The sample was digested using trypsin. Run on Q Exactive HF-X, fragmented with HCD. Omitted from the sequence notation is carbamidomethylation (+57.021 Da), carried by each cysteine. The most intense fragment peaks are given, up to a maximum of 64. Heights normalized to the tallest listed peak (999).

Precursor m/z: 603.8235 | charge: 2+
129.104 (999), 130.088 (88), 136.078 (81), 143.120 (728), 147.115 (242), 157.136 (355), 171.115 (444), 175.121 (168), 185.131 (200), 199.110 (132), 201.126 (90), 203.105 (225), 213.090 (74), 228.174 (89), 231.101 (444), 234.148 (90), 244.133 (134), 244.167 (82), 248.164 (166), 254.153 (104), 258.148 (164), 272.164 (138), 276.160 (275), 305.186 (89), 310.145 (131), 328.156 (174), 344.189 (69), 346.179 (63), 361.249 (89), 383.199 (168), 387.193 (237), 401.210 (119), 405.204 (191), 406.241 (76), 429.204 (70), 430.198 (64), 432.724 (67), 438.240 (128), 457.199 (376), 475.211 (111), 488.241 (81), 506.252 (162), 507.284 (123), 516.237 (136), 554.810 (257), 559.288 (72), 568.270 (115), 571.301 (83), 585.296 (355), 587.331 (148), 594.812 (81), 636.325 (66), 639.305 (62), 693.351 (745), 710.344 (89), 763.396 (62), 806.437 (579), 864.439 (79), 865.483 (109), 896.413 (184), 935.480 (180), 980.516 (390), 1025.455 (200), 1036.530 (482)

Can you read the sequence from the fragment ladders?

Taking the precursor at m/z 603.8235 with its charge of 2+, we get a neutral mass of 1205.632 Da.

Reading from the C-terminal end, the y series starts at water plus a proton (19.018):
y1 147.115: +128.097 = K
y2 234.148: +87.033 = S
y3 305.186: +71.038 = A
y5 507.284: +202.098 = a gap consistent with T + T
y6 636.325: +129.041 = E
y7 693.351: +57.026 = G
y8 806.437: +113.086 = L/I
y9 935.480: +129.043 = E
y10 1036.530: +101.050 = T
Beyond the last y ion, up to the whole peptide (MH+): 170.11 = a gap (could be A + V, or G + L/I, in either order)

From a start of one proton (1.007), the b ions read from the N-terminal end:
b2 171.115: +170.108 = a gap (could be A + V, or G + L/I, in either order)
b3 272.164: +101.049 = T
b4 401.210: +129.046 = E

These singly charged ions give only part of the sequence: [170.108 Da]TELGE[202.098 Da]ASK. I and L are not distinguished.

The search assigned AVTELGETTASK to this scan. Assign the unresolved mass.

The gap of 170.108 is AV, calculated 170.106.
The gap of 202.098 is TT, calculated 202.095.
Whole peptide: calculated 1205.614 Da, measured 1205.632.

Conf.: secure
Peak annotations: 129.10: y1-H2O+; 130.09: y1-NH3+; 143.12: a2+; 147.12: y1+; 171.12: b2+; 234.15: y2+; 244.17: a3+; 254.15: b3-H2O+; 272.16: b3+; 305.19: y3+; 383.20: b4-H2O+; 401.21: b4+; 429.20: int. ELGE; 507.28: y5+; 594.81: precursor-H2O++; 636.33: y6+; 693.35: y7+; 806.44: y8+; 935.48: y9+; 1036.53: y10+